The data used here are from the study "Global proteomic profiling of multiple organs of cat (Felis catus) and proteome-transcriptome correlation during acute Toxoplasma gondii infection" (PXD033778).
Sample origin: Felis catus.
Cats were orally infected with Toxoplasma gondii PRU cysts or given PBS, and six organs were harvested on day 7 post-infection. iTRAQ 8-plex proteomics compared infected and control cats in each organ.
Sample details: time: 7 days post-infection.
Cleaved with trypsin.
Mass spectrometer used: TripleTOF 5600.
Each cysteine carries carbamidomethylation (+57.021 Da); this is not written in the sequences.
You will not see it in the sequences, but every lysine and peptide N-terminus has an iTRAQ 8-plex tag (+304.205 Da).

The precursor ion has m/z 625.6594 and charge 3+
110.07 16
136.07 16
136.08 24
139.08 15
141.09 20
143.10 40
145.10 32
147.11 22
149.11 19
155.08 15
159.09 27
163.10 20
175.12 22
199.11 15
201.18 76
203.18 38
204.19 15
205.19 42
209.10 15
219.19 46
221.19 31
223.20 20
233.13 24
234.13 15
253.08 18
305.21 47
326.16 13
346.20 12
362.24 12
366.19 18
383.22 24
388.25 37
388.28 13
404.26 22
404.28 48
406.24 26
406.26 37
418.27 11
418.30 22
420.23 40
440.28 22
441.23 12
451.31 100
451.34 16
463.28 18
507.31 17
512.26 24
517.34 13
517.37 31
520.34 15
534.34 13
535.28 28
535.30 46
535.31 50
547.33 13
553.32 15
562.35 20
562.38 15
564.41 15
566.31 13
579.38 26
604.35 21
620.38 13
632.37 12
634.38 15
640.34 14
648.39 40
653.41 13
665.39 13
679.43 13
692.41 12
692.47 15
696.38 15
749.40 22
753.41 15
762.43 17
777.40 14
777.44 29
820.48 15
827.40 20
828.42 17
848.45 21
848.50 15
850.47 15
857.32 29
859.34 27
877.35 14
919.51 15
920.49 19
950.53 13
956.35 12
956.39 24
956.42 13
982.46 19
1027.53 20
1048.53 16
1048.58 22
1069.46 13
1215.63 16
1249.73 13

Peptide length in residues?
The peptide is 14 residues long.

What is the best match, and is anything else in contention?
TELEAAEMALEHAR
Certainty: confident, 99%

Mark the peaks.
110.07 immonium H, 175.12 y1, 366.19 y3-NH3, 383.22 y3, 406.26 b1, 507.31 a2, 512.26 y4, 535.30 b2, 648.39 b3, 696.38 y6, 777.44 b4, 848.45 b5, 919.51 b6, 1048.53 b7

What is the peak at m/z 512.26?
The signal at m/z 512.26 is annotated y4: the last 4 residues (EHAR), charge 1+.

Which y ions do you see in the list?
y1, y3, y4 and y6.

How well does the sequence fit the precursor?
Taking 625.6576 as the calculated m/z, the error equals +2.8 ppm.

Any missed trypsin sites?
The peptide contains none.